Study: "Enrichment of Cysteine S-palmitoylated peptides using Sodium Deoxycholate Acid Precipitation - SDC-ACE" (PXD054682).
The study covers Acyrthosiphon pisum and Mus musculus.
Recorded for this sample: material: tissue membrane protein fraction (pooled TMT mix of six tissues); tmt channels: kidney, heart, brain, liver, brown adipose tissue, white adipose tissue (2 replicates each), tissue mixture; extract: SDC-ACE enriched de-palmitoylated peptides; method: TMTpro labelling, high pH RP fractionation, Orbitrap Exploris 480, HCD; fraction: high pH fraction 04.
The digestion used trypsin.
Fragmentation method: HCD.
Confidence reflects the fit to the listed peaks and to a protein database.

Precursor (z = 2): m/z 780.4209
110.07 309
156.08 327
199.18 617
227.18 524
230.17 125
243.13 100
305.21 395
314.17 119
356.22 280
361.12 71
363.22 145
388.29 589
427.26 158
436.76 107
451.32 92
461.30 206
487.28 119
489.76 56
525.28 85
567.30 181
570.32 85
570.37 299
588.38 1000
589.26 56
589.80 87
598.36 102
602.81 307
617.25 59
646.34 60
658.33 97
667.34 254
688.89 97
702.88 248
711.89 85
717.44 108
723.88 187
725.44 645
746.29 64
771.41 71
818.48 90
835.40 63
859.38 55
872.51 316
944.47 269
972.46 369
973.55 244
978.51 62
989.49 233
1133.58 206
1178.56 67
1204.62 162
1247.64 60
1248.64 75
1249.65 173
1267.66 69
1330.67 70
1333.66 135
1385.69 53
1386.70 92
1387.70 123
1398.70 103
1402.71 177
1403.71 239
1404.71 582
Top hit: LLEAC[+57.0215]TFHK[+304.2071]H (99%)
PTMs: carbamidomethylation on C5 and a TMTpro tag on K9; Precursor error: +1.4 ppm; Explained intensity: 66%; Bonds covered: 9 of 9; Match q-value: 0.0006; Stretches of unproven order: none
Explained peaks:
156.08,y1
588.38,y2
725.44,y3
872.51,y4
973.55,y5
487.28,y5^2
1133.58,y6
567.30,y6^2
1204.62,y7
602.81,y7^2
1333.66,y8
667.34,y8^2
723.88,y9^2
227.18,b2
356.22,b3
427.26,b4
835.40,b7
972.46,b8
702.88,b9^2
570.37,y2-18
658.33,y8-18^2
199.18,a2
944.47,a8
771.41,precursor-18^2
243.13,int. LE
314.17,int. LEA
361.12,int. EAC[+57.0215]
717.44,int. FHK[+304.2071]
818.48,int. TFHK[+304.2071]
110.07,immonium H
305.21,tag ion